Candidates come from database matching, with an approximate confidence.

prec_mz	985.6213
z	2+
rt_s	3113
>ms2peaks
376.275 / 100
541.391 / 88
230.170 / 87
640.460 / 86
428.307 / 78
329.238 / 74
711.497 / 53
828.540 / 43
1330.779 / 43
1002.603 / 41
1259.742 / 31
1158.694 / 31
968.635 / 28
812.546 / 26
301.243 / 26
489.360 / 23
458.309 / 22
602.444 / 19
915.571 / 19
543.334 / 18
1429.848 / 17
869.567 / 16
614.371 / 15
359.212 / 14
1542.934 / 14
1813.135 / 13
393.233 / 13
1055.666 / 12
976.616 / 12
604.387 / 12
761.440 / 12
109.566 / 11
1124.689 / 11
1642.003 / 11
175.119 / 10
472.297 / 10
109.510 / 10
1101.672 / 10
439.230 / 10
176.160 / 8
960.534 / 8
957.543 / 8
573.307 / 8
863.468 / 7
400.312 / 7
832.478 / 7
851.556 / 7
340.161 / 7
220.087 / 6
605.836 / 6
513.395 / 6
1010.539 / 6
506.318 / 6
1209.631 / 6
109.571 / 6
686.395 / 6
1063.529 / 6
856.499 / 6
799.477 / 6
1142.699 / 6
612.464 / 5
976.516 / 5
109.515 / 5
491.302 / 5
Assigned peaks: 376.275 y1 +K[+229.1629]; 489.360 y2 +L; 602.444 y3 +L; 828.540 y5 +PE; 915.571 y6 +S; 1002.603 y7 +S; 1101.672 y8 +V; 1158.694 y9 +G; 1259.742 y10 +T; 1330.779 y11 +A; 1429.848 y12 +V; 1542.934 y13 +L; 1642.003 y14 +V; 329.238 b1 +[+229.1629]-V; 428.307 b2 +V; 541.391 b3 +L; 640.460 b4 +V; 711.497 b5 +A; 812.546 b6 +T; 869.567 b7 +G; 968.635 b8 +V; 1055.666 b9 +S; 1142.699 b10 +S; 851.556 b7-H2O; 1124.689 b10-H2O; 301.243 a1; 400.312 a2; 513.395 a3; 612.464 a4; 976.616 precursor-H2O^2; 230.170 cleaved tag
Top candidate: [+229.1629]-VVLVATGVSSPELLK[+229.1629] 99%
Modified residues: a TMT 6/10/11-plex tag on the N-terminus and a TMT 6/10/11-plex tag on K15
Chemical formula: C85[13C]8H162N18[15N]2O25
Precursor mass error: +2.6 ppm
Intensity explained: 77%
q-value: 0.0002
Source protein: HDOD domain-containing protein (DQK91_00545, A0A6P1ZPL7)
Protein positions: 166-180
Protein's organism: Oceanidesulfovibrio marinus
Measured neutral mass: 1969.228 Da
Probable co-eluting peptide: [+229.1629]-ELAAFAQFGSDLDK[+229.1629], 2+, precursor 985.54. Ions: 472.297 b2; 491.302 y2; 543.334 b3; 604.387 y3; 614.371 b4; 761.440 b5; 832.478 b6; 863.468 y6; 960.534 b7; 1010.539 y7; 1209.631 y9

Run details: The sample derives from Oceanidesulfovibrio marinus. Experimental condition: run type: fraction series; strain: CS1; material: cells. Proteins were proteolysed with trypsin. Instrument: Q Exactive Plus, HCD.